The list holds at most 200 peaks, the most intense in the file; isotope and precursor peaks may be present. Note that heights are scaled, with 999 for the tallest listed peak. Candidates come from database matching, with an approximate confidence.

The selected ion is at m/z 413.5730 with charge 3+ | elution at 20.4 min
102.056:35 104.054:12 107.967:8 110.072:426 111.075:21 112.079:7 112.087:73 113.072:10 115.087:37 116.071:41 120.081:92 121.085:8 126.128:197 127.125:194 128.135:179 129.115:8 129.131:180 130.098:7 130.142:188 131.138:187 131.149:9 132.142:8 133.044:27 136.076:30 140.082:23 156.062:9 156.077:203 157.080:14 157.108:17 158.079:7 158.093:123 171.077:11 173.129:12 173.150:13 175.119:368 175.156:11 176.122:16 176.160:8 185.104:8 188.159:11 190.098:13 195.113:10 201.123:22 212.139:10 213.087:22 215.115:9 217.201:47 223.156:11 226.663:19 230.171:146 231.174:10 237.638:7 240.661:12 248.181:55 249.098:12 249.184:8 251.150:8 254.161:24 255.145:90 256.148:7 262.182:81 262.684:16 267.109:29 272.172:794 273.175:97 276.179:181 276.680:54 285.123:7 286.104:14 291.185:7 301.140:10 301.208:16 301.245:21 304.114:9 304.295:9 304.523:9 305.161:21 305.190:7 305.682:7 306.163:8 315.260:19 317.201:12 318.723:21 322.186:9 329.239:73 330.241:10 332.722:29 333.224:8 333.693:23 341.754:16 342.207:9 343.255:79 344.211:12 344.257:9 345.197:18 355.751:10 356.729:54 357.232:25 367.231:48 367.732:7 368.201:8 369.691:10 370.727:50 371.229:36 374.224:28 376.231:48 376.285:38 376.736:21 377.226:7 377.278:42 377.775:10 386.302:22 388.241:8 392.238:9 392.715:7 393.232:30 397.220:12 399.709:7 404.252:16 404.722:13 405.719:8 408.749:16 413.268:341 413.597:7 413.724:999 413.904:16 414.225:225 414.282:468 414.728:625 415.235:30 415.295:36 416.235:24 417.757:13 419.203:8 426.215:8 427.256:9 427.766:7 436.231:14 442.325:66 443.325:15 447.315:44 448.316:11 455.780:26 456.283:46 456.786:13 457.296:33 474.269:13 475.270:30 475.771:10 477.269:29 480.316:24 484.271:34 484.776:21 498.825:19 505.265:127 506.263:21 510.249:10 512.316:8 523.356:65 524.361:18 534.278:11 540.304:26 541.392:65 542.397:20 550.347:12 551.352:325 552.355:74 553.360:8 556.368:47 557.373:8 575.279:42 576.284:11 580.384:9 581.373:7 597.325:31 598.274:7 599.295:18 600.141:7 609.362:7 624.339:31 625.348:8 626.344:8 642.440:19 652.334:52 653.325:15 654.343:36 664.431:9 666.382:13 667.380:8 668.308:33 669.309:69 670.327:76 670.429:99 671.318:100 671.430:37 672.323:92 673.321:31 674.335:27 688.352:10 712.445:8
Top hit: (+229.16)-LAHISTDPR
Probability: 90%
PTMs: a TMT 6/10/11-plex tag on the N-terminus
Calculated mass: 1237.6982 Da
Error: -0.8 ppm
Cleavages seen: 5 of 8
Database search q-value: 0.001
Source protein: ATP-dependent RNA helicase DHX30 (Dhx30, Q5BJS0)
Residues: 874-882
Species: Rattus norvegicus
Observed mass: 1237.697 Da
Order not shown by the fragments: A2-H3, S5-D7
Peaks accounted for: 175.119 -> y1+, 272.172 -> y2+, 575.279 -> y5+, 343.255 -> b1+, 551.352 -> b3+, 276.179 -> b3++, 664.431 -> b4+, 332.722 -> b4++, 484.271 -> b7++, 157.108 -> y1-H2O+, 158.093 -> y1-NH3+, 254.161 -> y2-H2O+, 255.145 -> y2-NH3+, 367.231 -> b5-H2O++, 417.757 -> b6-H2O++, 475.270 -> b7-H2O++, 315.260 -> a1+, 523.356 -> a3+, 173.129 -> internal-IS-CO, 201.123 -> internal-IS, 213.087 -> internal-DP, 223.156 -> internal-HI-CO, 251.150 -> internal-HI, 286.104 -> internal-STD-H2O, 304.114 -> internal-STD, 322.186 -> internal-AHI, 110.072 -> Imm-H, 112.087 -> Imm-R-NH3, 129.115 -> Imm-R, 230.171 -> cleaved tag, 126.128 -> reporter, 127.125 -> reporter, 128.135 -> reporter, 129.131 -> reporter, 130.142 -> reporter, 131.138 -> reporter, 131.149 -> reporter, 111.075 -> Imm-H iso1, 132.142 -> reporter iso1, 176.122 -> y1+ iso1, 231.174 -> cleaved tag iso1, 256.148 -> y2-NH3+ iso1, 273.175 -> y2+ iso1, 276.680 -> b3++ iso1, 333.224 -> b4++ iso1, 344.257 -> b1+ iso1, 367.732 -> b5-H2O++ iso1, 475.771 -> b7-H2O++ iso1, 484.776 -> b7++ iso1, 524.361 -> a3+ iso1, 552.355 -> b3+ iso1, 553.360 -> b3+ iso2, 576.284 -> y5+ iso1

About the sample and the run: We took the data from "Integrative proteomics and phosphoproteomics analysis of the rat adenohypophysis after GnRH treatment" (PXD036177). The sample was taken from Rattus norvegicus. Conditions of this sample: material: adenohypophysis; multiplexed conditions: negative control and GnRH (gonadorelin) treated. Protein digestion was performed with trypsin. Instrument = Q Exactive HF; fragmentation = HCD.